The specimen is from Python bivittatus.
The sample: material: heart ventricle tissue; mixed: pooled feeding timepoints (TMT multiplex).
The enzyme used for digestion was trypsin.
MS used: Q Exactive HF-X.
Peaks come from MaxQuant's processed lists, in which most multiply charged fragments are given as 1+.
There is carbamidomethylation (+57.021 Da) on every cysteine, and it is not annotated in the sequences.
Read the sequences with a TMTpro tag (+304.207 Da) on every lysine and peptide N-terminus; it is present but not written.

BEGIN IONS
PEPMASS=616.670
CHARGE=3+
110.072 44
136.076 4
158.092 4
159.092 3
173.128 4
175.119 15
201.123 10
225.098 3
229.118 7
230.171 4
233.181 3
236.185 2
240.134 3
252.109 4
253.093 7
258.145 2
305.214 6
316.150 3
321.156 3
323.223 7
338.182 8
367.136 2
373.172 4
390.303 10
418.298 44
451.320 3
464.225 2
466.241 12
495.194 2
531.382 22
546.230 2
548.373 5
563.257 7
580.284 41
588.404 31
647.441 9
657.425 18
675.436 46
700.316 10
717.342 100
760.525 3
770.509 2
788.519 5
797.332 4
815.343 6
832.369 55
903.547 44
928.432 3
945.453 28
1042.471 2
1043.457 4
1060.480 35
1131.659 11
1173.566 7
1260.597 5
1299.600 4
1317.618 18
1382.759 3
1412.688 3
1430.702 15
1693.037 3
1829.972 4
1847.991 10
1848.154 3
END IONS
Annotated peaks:
717.342	y5
832.369	y6
675.436	b4
903.547	b6
418.298	b1
110.072	imm. H
580.284	y4
1060.480	y8
588.404	b3
945.453	y7
531.382	b2
657.425	b4-H2O
1317.618	y11
175.119	y1
1430.702	y12
466.241	y3
1131.659	b8
201.123	internal-SL
390.303	a1
1847.991	p
700.316	y5-NH3
647.441	a4
338.182	y2
1173.566	y9
253.093	internal-DH
229.118	internal-LD
563.257	y4-NH3
305.214	tag ion
815.343	y6-NH3
1260.597	y10
788.519	b5
173.128	internal-SL-CO
252.109	internal-HN
1299.600	y11-H2O
373.172	internal-GSLD
158.092	y1-NH3
1043.457	y8-NH3
136.076	imm. Y
240.134	internal-LGS-H2O
321.156	y2-NH3
1412.688	y12-H2O
316.150	internal-SLD
225.098	internal-DH-CO
928.432	y7-NH3
1382.759	b10
760.525	a5
770.509	b5-H2O
258.145	internal-LGS
495.194	internal-DHNQ
367.136	internal-DHN
1042.471	y8-H2O
464.225	y7-H2O++
Proposed peptide: LLGSLDIDHNQYR (confidence 99%)
Mods: only the fixed ones; Molecular formula: C75[13C]7H131N21[15N]2O25; Theoretical neutral mass: 1846.9862 Da; Protein match: Myosin heavy chain, cardiac muscle isoform isoform X3 (LOC103050634, A0A9F2QWV4); Position in protein: 835-847; Taxon: Python bivittatus; Neutral mass: 1846.988 Da